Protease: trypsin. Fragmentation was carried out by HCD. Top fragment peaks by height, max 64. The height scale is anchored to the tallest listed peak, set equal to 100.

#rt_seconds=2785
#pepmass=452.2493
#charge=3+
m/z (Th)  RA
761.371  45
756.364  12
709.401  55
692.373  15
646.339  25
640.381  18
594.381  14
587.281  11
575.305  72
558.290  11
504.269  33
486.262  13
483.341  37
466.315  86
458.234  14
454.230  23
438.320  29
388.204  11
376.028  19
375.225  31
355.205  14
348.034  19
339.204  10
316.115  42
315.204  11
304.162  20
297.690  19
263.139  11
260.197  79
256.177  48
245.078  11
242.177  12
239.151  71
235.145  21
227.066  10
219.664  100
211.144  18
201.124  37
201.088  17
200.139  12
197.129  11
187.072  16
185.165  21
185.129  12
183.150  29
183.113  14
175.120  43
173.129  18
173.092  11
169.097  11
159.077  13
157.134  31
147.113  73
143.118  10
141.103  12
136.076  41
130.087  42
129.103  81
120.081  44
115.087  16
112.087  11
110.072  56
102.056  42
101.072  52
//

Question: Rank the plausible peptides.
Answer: VRPLQDAAEDLK
Confidence in the match: very strong, 99%
Also possible: n/a

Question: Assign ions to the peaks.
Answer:
b_4 466.315
y_1-H2O 129.103
y_2 260.197
y_1 147.113
y_5 575.305
b_2-NH3 239.151
b_6 709.401
Imm-Q 101.072
b_2 256.177
y_7 761.371
Imm-E 102.056
y_1-NH3 130.087
internal AED 316.115
y_4 504.269
y_3 375.225
a_4 438.320
y_6 646.339
internal PLQD 454.230
b_5(2+) 297.690
b_6-NH3 692.373
b_6(2+) 355.205
y_4-H2O 486.262
Imm-R-NH3 112.087
internal PLQ 339.204